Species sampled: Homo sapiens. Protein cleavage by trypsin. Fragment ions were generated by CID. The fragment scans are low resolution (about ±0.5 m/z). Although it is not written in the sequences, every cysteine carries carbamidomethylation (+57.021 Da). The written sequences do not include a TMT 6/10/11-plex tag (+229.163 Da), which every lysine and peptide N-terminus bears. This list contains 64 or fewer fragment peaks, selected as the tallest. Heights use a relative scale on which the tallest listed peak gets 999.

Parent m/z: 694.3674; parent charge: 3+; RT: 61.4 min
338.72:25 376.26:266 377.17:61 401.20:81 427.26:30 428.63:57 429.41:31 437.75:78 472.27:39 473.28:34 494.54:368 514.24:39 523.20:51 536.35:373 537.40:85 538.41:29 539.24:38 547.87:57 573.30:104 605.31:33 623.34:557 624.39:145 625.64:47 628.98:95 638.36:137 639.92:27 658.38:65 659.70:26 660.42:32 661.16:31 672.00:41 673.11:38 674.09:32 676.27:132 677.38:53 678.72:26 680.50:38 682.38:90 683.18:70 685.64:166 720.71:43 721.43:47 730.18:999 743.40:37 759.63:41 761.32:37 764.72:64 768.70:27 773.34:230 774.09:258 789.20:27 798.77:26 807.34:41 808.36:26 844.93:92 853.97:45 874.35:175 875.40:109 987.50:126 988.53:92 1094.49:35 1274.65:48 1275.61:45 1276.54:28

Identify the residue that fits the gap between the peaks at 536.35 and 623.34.
gap=86.99; residue=serine (S); residue mass=87.03

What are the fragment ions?
y_1 +K at 376.26 | y_2 +C at 536.35 | y_3 +S at 623.34 | y_8 at 1094.49 | y_8++ at 547.87 | b_3 +EDV at 573.30 | b_4 +S at 660.42 | b_5 +T at 761.32 | b_6 +L at 874.35 | b_7 +I at 987.50 | b_7++ at 494.54 | b_10 +GDD at 1274.65 | b_12++ +LA at 730.18 | b_13++ +S at 773.34 | y_3-H2O at 605.31 | y_4-H2O at 676.27 | b_5-H2O at 743.40 | b_10-H2O++ at 628.98 | b_11-H2O++ at 685.64 | y_1 isotope at 377.17 | y_2 isotope at 537.40 | y_3 isotope at 624.39 | b_6 isotope at 875.40 | b_7 isotope at 988.53 | b_10 isotope at 1275.61

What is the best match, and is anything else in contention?
1) EDVSTLIGDDLASCK: secure